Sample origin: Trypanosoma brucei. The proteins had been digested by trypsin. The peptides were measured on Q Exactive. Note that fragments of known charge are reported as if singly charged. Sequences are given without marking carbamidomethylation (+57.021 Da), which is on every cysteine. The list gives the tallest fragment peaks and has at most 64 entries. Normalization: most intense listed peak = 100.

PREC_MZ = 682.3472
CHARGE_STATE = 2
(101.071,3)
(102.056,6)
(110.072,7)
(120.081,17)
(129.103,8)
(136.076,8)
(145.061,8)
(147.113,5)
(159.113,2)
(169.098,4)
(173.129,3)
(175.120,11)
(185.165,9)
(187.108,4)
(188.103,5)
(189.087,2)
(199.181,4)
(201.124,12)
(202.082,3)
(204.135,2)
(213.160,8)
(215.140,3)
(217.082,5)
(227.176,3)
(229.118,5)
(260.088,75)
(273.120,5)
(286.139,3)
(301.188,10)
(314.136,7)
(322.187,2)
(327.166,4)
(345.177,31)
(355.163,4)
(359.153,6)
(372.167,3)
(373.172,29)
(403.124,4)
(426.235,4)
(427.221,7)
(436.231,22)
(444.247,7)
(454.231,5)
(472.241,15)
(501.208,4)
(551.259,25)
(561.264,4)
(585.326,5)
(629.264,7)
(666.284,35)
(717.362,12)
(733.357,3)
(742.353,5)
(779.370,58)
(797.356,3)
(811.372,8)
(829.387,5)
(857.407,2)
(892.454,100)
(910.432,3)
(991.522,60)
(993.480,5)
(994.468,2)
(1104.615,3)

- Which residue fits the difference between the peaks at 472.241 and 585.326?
  Spacing 113.085 -> leucine or isoleucine (L/I), residue mass 113.084.

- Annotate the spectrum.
  m/z 175.120: y(1) +R
m/z 322.187: y(2) +F
m/z 436.231: y(3) +N
m/z 551.259: y(4) +D
m/z 666.284: y(5) +D
m/z 779.370: y(6) +L
m/z 892.454: y(7) +L
m/z 991.522: y(8) +V
m/z 1104.615: y(9) +I
m/z 145.061: b(2) +SG
m/z 260.088: b(3) +D
m/z 373.172: b(4) +I
m/z 472.241: b(5) +V
m/z 585.326: b(6) +L
m/z 355.163: b(4)-H2O
m/z 454.231: b(5)-H2O
m/z 345.177: a(4)
m/z 444.247: a(5)
m/z 185.165: internal IV-CO
m/z 199.181: internal LL-CO
m/z 201.124: internal DI-CO
m/z 213.160: internal IV
m/z 227.176: internal LL
m/z 229.118: internal DI
m/z 286.139: internal GDI
m/z 120.081: immonium F

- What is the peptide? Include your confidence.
  SGDIVLLDDNFR
Conf.: very strong, 99%

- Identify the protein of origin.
  Calcium-transporting ATPase (Tb08.29O4.320, Q57VN6), residues 776 to 787 (not unique: other genes encoding it, 2).

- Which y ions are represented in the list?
  y1, y2, y3, y4, y5, y6, y7, y8 and y9.